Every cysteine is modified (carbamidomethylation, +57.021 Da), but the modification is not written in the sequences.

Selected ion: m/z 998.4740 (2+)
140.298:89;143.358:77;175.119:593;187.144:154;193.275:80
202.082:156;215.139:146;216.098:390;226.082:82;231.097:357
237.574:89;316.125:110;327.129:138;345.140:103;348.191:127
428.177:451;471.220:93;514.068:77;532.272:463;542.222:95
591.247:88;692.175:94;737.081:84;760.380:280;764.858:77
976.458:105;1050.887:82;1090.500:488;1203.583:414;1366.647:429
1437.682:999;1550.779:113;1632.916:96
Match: TENTIAYINSELDELDR (very strong)
Calculated mass: 1994.9433 Da
Error: -4.9 ppm
Cleavages seen: 11 of 16
Stretches of unproven order: T1-E2, S10-E11, L12-D13, E14-D16
Fragment annotation:
175.119,y1
187.144,int(TI-CO)
202.082,int(NS)
215.139,int(TI)
216.098,int(NT)
231.097,b2
327.129,b3-H2O
345.140,b3
348.191,int(IAY)
428.177,b4-H2O
532.272,y4
760.380,y6
976.458,y8
1090.500,y9
1203.583,y10
1366.647,y11
1437.682,y12
1550.779,y13

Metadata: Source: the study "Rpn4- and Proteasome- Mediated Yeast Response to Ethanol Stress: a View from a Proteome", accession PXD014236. Organism: Saccharomyces cerevisiae. The digest was prepared with trypsin. Analysis was carried out on Q Exactive HF.